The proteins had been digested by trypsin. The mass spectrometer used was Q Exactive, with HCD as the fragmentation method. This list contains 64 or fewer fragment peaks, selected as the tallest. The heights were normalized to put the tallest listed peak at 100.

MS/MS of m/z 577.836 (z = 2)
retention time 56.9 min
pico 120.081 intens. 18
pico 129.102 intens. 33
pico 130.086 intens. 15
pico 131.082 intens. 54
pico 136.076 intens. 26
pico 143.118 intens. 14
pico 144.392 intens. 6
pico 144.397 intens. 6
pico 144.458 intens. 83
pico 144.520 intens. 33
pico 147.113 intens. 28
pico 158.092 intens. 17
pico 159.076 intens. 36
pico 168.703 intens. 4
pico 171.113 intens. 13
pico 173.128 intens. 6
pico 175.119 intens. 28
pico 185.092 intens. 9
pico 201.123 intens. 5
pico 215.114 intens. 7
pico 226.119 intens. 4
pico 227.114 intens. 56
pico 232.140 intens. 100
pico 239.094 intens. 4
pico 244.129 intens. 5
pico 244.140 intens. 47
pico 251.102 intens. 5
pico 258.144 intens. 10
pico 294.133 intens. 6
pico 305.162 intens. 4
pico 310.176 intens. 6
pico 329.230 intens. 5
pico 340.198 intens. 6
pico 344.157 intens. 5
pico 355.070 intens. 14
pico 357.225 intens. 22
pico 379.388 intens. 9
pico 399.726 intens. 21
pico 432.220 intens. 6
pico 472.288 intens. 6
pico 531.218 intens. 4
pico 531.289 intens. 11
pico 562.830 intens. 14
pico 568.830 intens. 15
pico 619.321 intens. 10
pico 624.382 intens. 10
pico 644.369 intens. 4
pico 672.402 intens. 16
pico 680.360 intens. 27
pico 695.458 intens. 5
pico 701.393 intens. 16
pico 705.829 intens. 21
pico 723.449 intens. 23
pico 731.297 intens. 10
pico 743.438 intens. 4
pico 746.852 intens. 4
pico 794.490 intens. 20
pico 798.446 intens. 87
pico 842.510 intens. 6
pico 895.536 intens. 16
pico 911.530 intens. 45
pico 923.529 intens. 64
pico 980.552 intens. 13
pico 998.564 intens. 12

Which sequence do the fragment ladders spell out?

For the precursor at m/z 577.836 in charge state 2+, the neutral mass is 1153.657 Da.

Starting from water plus a proton (19.018), the y series reads from the C-terminus:
y1 175.119: +156.101 = R
y2 232.140: +57.021 = G
y4 432.220: +200.080 = a gap, perhaps A + E, or C + P
y5 531.289: +99.069 = V
y6 644.369: +113.080 = L/I
y7 701.393: +57.024 = G
y8 798.446: +97.053 = P
y9 911.530: +113.084 = L/I
How far from the last y ion to MH+? 243.13 = a gap, perhaps D + K, or R + S

In the b series, reading runs from the N-terminus and begins at a proton (1.007):
b2 244.140: +243.133 = a gap, perhaps D + K, or R + S
b3 357.225: +113.085 = L/I
b 624.382: +267.157 = residues not identified by this step
b 723.449: +99.067 = V
b 794.490: +71.041 = A
b 923.529: +129.039 = E
b 980.552: +57.023 = G
Interval from the last b ion to the full peptide (MH+ less H2O): 156.10 = R

Putting the steps together: [gap 243.133]LPGLVAEGR. This is not a full sequence. L = Leu or Ile.

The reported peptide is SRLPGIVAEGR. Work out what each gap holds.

243.133 = SR (calculated 243.133)
Total: 1153.657 Da calculated, 1153.657 Da from the precursor.

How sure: near certain, 99%
Fragment assignments: y1 at 175.119; y2 at 232.140; y4 at 432.220; y5 at 531.289; y6 at 644.369; y7 at 701.393; y8 at 798.446; y8++ at 399.726; y9 at 911.530; b2 at 244.140; b3 at 357.225; b6 at 624.382; b7 at 723.449; b8 at 794.490; b9 at 923.529; b10 at 980.552; y1-NH3 at 158.092; y2-NH3 at 215.114; y3-NH3 at 344.157; b2-NH3 at 227.114; b3-NH3 at 340.198; a3 at 329.230; a7 at 695.458; a9 at 895.536; precursor-H2O++ at 568.830; internal-GI-CO at 143.118; internal-GI at 171.113